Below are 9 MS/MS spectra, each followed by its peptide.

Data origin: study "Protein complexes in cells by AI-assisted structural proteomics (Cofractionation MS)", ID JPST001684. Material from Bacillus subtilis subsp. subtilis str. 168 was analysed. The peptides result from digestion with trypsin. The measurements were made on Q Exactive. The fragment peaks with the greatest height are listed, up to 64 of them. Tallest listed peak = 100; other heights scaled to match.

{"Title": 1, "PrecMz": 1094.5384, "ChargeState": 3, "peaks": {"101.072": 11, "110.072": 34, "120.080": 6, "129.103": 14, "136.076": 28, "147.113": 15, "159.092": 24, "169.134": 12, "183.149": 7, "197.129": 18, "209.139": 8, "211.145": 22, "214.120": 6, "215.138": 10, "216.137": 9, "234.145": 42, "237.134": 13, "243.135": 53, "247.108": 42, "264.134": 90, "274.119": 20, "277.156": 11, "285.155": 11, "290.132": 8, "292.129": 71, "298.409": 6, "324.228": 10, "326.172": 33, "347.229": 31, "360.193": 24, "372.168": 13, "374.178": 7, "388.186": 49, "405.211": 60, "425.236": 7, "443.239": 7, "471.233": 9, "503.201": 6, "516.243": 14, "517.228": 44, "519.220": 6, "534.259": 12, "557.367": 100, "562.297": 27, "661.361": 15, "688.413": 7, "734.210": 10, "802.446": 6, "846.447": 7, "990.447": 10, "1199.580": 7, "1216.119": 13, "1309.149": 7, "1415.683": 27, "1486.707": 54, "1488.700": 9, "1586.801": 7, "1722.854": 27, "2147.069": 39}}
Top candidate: QYIEMWANVPVEVHVASEFSYNMPLLSK
How sure: firm
Close rivals: -
PTMs: none
Elemental formula: C151H225N35O43S2
Species: Bacillus subtilis
Labelled peaks: 557.367 y5; 264.134 a2; 292.129 b2; 405.211 b3; 1486.707 y13; 243.135 IE internal; 388.186 b3-NH3; 517.228 b4-NH3; 234.145 y2; 2147.069 y19; 110.072 immonium H; 326.172 PVE internal; 347.229 y3; 136.076 immonium Y; 1415.683 y12; 562.297 PVEVH internal; 1722.854 y15; 159.092 immonium W; 211.145 PL internal; 274.119 b2-H2O; 197.129 VP internal; 147.113 y1; 129.103 y1-H2O; 516.243 b4-H2O; 1216.119 y22++; 372.168 WAN internal; 237.134 VH internal; 169.134 VP-CO internal; 534.259 b4; 101.072 a1; 277.156 YI internal; 285.155 ANV internal; 324.228 PLL internal; 215.138 IE-CO internal; 471.233 WANV internal; 216.137 y2-H2O; 209.139 VH-CO internal; 425.236 VPVE internal; 688.413 y6; 1309.149 y23++; 183.149 PL-CO internal; 802.446 y7; 214.120 NV internal; 120.080 immonium F

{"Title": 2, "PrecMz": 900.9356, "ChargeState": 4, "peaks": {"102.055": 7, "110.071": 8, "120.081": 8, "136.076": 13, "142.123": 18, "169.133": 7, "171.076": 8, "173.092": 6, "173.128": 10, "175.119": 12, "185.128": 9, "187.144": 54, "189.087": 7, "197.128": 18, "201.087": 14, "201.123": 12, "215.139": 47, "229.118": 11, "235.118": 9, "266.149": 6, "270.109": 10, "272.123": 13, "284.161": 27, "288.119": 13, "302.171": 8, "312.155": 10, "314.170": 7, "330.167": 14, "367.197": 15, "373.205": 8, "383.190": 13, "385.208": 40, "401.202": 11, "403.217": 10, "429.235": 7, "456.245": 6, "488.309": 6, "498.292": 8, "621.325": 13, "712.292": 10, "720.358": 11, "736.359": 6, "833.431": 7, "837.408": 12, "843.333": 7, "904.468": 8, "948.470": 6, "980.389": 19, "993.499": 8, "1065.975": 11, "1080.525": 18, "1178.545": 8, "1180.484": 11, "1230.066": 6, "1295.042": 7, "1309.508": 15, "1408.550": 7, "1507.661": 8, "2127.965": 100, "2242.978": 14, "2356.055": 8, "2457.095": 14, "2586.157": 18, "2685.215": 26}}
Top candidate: ITSTIAESIVETLDPHGVMVVVEAEHMC[+71.0371]MTMR
How sure: good
Close rivals: -
Species: Bacillus subtilis
Labelled peaks: 2127.965 y18; 187.144 a2; 215.139 b2; 385.208 b4-H2O; 284.161 b3-H2O; 2685.215 y23; 980.389 y7; 2586.157 y22; 197.128 b2-H2O; 1309.508 y10; 2242.978 y19; 201.087 AE internal; 2457.095 y21; 330.167 ESI internal; 288.119 AES internal; 175.119 y1; 201.123 SI internal; 1180.484 y9; 229.118 VE internal; 401.202 IAES internal; 270.109 AES-H2O internal; 403.217 b4; 173.128 SI-CO internal; 312.155 ESI-H2O internal; 712.292 y5; 185.128 IA internal; 235.118 PH internal; 2356.055 y20; 1178.545 y20++; 302.171 b3; 171.076 TS-H2O internal; 110.071 immonium H; 1507.661 y12; 498.292 b5-H2O; 373.205 STIA internal; 102.055 immonium E; 843.333 y6; 189.087 TS internal; 429.235 ESIV internal; 314.170 IAE internal; 173.092 AE-CO internal

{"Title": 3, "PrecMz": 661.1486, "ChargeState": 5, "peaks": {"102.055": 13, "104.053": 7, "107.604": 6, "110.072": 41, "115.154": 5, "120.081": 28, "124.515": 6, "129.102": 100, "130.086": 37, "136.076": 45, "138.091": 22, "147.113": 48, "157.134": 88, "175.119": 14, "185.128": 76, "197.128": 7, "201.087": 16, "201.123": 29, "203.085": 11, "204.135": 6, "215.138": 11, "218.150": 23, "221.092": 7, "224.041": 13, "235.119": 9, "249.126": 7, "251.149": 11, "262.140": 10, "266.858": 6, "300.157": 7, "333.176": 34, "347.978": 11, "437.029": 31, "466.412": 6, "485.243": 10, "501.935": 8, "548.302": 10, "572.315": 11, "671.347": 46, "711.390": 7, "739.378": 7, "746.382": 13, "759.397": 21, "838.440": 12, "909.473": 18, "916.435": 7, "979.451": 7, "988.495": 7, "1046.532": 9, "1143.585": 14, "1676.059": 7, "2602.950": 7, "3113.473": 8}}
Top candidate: IAEVAERENLDIIHAHYALPHAVC[+71.0371]AYLAK
How sure: good
Close rivals: -
Species: Bacillus subtilis
Labelled peaks: 129.102 y1-H2O; 157.134 a2; 185.128 b2; 147.113 y1; 136.076 immonium Y; 110.072 immonium H; 130.086 y1-NH3; 201.123 y2-NH3; 218.150 y2; 909.473 y8; 201.087 AE internal; 1143.585 y10; 102.055 immonium E; 838.440 y7; 251.149 IH internal; 548.302 y5-NH3; 1046.532 y9; 235.119 PH internal; 739.378 y6

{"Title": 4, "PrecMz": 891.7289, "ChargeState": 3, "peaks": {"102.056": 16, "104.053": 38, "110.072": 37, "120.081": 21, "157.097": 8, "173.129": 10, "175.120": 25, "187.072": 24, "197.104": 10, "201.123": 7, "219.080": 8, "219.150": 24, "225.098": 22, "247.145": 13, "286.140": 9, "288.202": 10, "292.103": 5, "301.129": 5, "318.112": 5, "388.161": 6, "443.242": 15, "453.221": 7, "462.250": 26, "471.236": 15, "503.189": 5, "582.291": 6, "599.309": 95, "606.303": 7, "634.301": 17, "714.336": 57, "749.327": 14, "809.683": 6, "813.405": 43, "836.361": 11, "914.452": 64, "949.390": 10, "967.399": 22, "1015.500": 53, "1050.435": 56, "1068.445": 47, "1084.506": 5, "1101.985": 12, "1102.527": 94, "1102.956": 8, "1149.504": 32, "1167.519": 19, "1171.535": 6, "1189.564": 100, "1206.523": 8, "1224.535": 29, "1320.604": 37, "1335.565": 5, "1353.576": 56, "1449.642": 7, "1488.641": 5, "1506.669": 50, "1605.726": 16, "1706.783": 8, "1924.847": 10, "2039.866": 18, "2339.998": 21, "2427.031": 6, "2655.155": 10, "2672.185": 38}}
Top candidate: VFSHYDSMTVGEMSSTTVDHC[+71.0371]IR
How sure: good
Close rivals: -
Species: Bacillus subtilis
Labelled peaks: 1189.564 y10; 599.309 y4; 1102.527 y9; 914.452 y7; 714.336 y5; 1050.435 b9-H2O; 1353.576 b12; 1015.500 y8; 1506.669 y13; 1068.445 b9; 813.405 y6; 104.053 immonium M; 1320.604 y11; 110.072 immonium H; 1149.504 b10-H2O; 1224.535 b11; 462.250 y3; 175.120 y1; 219.150 a2; 187.072 GE internal; 225.098 SH internal; 967.399 b8; 120.081 immonium F; 2339.998 y20; 1167.519 b10; 2039.866 y18; 634.301 b5; 102.056 immonium E; 1605.726 y14; 443.242 a4; 471.236 b4; 749.327 b6; 247.145 b2; 1101.985 y19++; 836.361 b7; 1924.847 y17; 197.104 SH-CO internal; 288.202 y2; 173.129 TV-CO internal; 949.390 b8-H2O; 286.140 VGE internal; 219.080 SM internal; 157.097 VG internal; 1706.783 y15; 1206.523 b11-H2O; 1449.642 y12; 606.303 a5; 201.123 TV internal; 453.221 b4-H2O; 388.161 SHY internal; 2427.031 y21; 809.683 y21+++; 301.129 HY internal; 1488.641 y13-H2O; 318.112 GEM internal; 503.189 SHYD internal; 1335.565 b12-H2O

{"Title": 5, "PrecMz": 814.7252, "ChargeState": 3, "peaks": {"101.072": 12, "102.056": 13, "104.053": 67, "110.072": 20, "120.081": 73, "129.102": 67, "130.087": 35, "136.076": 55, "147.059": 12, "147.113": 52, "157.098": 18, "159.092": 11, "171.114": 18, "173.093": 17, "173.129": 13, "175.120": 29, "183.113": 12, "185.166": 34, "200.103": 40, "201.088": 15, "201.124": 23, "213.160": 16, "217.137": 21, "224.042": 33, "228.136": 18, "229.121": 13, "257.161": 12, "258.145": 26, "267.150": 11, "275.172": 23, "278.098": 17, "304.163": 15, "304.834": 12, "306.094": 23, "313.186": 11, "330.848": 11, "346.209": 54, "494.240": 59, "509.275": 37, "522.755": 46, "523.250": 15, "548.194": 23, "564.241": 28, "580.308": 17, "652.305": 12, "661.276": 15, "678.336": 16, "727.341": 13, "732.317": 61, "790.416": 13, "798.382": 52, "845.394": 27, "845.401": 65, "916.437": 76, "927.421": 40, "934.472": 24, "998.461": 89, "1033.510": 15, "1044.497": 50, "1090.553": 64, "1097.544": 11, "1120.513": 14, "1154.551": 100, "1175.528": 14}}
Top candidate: MC[+71.0371]NQIAIAAGMIGVAEAM[+15.9949]AYAQK
How sure: good
Close rivals: -
Species: Bacillus subtilis
Labelled peaks: 1154.551 y11; 998.461 y9; 916.437 b8; 104.053 immonium M; 129.102 y1-H2O; 845.401 b7; 1090.553 y11-CH4SO; 732.317 b6; 136.076 immonium Y; 346.209 y3; 798.382 y7; 147.113 y1; 1044.497 b10; 200.103 AQ internal; 927.421 y8; 509.275 y4; 130.087 y1-NH3; 258.145 y2-NH3; 548.194 b4; 275.172 y2; 306.094 b2; 171.114 IG internal; 228.136 GVA internal; 157.098 GV internal; 278.098 a2; 580.308 y5; 173.093 AE-CO internal; 661.276 b5; 201.088 AE internal; 1175.528 b11; 102.056 immonium E; 727.341 y6; 257.161 y2-H2O; 101.072 immonium Q; 313.186 QIA internal

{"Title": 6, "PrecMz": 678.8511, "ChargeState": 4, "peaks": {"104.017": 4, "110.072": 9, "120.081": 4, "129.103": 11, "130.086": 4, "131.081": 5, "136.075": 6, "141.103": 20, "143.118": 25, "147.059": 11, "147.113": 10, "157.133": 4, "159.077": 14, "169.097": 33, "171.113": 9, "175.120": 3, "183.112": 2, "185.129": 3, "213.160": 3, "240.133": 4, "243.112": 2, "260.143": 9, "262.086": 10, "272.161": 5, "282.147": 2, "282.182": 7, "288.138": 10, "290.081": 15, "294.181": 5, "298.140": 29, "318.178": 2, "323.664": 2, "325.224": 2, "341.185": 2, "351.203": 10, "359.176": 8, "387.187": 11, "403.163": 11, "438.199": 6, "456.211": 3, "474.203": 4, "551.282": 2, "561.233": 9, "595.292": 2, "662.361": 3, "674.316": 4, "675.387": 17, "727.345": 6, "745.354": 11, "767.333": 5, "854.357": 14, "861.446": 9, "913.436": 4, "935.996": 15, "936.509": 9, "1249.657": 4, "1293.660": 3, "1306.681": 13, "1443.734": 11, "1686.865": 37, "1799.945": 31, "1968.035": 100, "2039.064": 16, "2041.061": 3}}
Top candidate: TGIDC[+71.0371]LAPALGSVHGPYKGEPNLGFK
How sure: good
Close rivals: -
Species: Bacillus subtilis
Labelled peaks: 1968.035 y19; 1686.865 y16; 169.097 AP internal; 1799.945 y17; 143.118 GI-CO internal; 141.103 AP-CO internal; 675.387 y6; 2039.064 y20; 935.996 y18++; 290.081 DC[+71.0371] internal; 159.077 b2; 1306.681 y12; 387.187 b4; 129.103 y1-H2O; 745.354 b7; 1443.734 y13; 403.163 IDC[+71.0371] internal; 288.138 C[+71.0371]L internal; 147.113 y1; 262.086 DC[+71.0371]-CO internal; 351.203 y3; 861.446 y8; 171.113 GI internal; 260.143 C[+71.0371]L-CO internal; 561.233 b5; 110.072 immonium H; 359.176 C[+71.0371]LA internal; 282.182 LAP internal; 136.075 immonium Y; 727.345 b7-H2O; 294.181 y2; 272.161 b3; 131.081 a2; 474.203 DC[+71.0371]LA internal; 674.316 b6; 120.081 immonium F; 157.133 LA-CO internal; 240.133 APA internal; 1249.657 y11; 913.436 b9; 130.086 y1-NH3; 185.129 LA internal; 318.178 LGF internal

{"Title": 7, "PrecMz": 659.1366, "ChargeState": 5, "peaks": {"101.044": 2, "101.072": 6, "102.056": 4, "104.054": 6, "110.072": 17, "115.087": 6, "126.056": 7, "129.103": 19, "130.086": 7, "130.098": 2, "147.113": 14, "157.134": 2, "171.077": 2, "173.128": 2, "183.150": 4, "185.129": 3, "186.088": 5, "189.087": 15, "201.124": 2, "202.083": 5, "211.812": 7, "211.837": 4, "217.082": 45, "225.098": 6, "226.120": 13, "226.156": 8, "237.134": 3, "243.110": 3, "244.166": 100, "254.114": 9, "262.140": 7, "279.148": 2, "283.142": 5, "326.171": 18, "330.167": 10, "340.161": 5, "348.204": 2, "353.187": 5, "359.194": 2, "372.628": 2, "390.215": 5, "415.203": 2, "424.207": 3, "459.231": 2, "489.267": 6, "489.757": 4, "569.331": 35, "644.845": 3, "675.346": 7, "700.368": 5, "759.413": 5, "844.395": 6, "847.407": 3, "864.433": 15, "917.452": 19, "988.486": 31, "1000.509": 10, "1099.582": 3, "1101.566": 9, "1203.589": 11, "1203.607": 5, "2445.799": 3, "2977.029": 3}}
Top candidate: HSKPTQANPQGGISNQEAPIHVSNVMPLDPK
How sure: good
Close rivals: -
PTMs: none
Elemental formula: C141H227N43O46S
Species: Bacillus subtilis
Labelled peaks: 244.166 y2; 569.331 y5; 129.103 y1-H2O; 326.171 PLD internal; 110.072 immonium H; 864.433 b8; 147.113 y1; 226.120 PQ internal; 1203.589 b12; 1000.509 y9; 226.156 y2-H2O; 130.086 y1-NH3; 104.054 immonium M; 101.072 immonium Q; 225.098 b2; 700.368 y6; 202.083 SN internal; 759.413 y14++; 186.088 AN internal; 340.161 NPQ internal; 283.142 ANP internal; 102.056 immonium E; 1099.582 y10; 243.110 NQ internal; 847.407 b8-NH3; 424.207 b8-NH3++; 237.134 HV internal; 173.128 IS-CO internal; 359.194 y3; 348.204 PIH internal; 201.124 IS internal

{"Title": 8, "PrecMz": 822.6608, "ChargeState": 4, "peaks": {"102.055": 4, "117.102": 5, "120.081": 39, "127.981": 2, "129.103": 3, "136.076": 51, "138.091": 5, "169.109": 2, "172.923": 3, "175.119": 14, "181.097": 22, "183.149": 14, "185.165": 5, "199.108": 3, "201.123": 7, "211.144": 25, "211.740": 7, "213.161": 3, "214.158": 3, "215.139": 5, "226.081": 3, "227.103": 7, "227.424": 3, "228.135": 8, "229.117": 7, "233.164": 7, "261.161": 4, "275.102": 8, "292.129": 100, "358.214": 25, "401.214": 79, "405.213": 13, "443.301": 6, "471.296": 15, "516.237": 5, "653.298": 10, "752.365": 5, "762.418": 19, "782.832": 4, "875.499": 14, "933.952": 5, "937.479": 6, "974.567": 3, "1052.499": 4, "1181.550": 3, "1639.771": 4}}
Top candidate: YQIPLFIVENGFGAVDTLEEDGKVHDPER
How sure: firm
Close rivals: -
PTMs: none
Elemental formula: C148H223N37O48
Species: Bacillus subtilis
Labelled peaks: 292.129 b2; 401.214 y3; 136.076 immonium Y; 120.081 immonium F; 211.144 IP internal; 358.214 PLF internal; 762.418 b6; 471.296 IPLF internal; 875.499 b7; 175.119 y1; 183.149 IP-CO internal; 405.213 b3; 653.298 y5; 228.135 GAV internal; 275.102 b2-NH3; 201.123 VE-CO internal; 229.117 VE internal; 233.164 LF-CO internal; 227.103 PE internal; 937.479 y8; 752.365 y6; 516.237 y4; 185.165 IV-CO internal; 933.952 y17++; 215.139 TL internal; 1052.499 y9; 102.055 immonium E; 1639.771 y14; 261.161 LF internal; 199.108 PE-CO internal; 213.161 IV internal; 1181.550 y10; 974.567 b8

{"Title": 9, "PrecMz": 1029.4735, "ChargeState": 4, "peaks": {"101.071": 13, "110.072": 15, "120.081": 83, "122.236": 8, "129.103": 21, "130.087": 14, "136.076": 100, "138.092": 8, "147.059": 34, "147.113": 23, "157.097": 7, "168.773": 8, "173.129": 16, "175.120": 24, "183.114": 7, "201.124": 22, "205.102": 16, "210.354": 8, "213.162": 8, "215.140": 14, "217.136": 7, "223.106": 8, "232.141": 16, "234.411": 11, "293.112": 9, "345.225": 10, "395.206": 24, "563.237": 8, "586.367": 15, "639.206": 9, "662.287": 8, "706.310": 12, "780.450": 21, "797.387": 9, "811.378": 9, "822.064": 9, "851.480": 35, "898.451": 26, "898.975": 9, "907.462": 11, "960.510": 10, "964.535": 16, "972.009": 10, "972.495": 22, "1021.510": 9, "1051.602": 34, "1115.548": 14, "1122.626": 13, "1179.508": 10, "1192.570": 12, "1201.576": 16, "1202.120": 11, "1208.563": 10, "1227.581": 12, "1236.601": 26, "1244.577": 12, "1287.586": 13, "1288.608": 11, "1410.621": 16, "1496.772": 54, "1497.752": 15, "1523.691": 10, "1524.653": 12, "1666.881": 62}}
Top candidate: DSFNVVDHYTYSIC[+71.0371]GDGDLM[+15.9949]EGISSEAASLAGHLQLGR
How sure: good
Close rivals: -
Species: Bacillus subtilis
Labelled peaks: 136.076 immonium Y; 120.081 immonium F; 1666.881 y17; 1496.772 y15; 851.480 y8; 1051.602 y10; 898.451 y18++; 175.120 y1; 201.124 SI internal; 780.450 y7; 173.129 SI-CO internal; 232.141 y2; 1410.621 b12-H2O; 110.072 immonium H; 586.367 y5; 1122.626 y11; 101.071 immonium Q; 1287.586 y25++; 1524.653 b13-NH3; 1523.691 b13-H2O; 345.225 y3; 662.287 b11-H2O++; 563.237 b5; 183.114 SI-H2O internal